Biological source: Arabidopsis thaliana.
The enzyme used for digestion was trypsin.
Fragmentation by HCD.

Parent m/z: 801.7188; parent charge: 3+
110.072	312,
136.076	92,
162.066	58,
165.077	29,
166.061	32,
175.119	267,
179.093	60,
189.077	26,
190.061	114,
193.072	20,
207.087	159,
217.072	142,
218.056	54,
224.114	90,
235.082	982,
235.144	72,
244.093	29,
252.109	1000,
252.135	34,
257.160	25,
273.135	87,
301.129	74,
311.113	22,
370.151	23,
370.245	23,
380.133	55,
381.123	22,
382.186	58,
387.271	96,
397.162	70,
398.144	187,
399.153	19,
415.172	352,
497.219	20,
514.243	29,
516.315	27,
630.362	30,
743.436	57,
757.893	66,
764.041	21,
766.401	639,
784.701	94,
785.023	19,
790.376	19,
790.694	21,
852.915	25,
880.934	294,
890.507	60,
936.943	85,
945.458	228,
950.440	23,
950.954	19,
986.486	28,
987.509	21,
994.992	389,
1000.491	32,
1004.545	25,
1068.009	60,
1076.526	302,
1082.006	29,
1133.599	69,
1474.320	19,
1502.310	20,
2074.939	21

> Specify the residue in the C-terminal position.
R = arginine.

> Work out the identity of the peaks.
y1 +R: 175.119
y3 +LV: 387.271
y4 +E: 516.315
y5 +N: 630.362
y6 +I: 743.436
y7 +F: 890.507
y8 +N: 1004.545
y9 +E: 1133.599
y13++: 766.401
y16++ +GGD: 880.934
y17++ +E: 945.458
y18++ +V: 994.992
y19++ +Y: 1076.526
b2 +NH: 252.109
b3 +Y: 415.172
b4 +V: 514.243
y2-NH3: 257.160
y3-NH3: 370.245
y13-NH3++: 757.893
y17-NH3++: 936.943
y18-NH3++: 986.486
y19-NH3++: 1068.009
b2-NH3: 235.082
b3-H2O: 397.162
b3-NH3: 398.144
b4-NH3: 497.219
a2: 224.114
internal-EN: 244.093
internal-HY-CO: 273.135
internal-HY: 301.129
immonium H: 110.072
immonium Y: 136.076

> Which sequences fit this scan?
NHYVEGGDAGNRENFINELVR - 99%

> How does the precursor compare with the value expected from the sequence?
The calculated value is m/z 801.7194, and the resulting error is -0.7 ppm.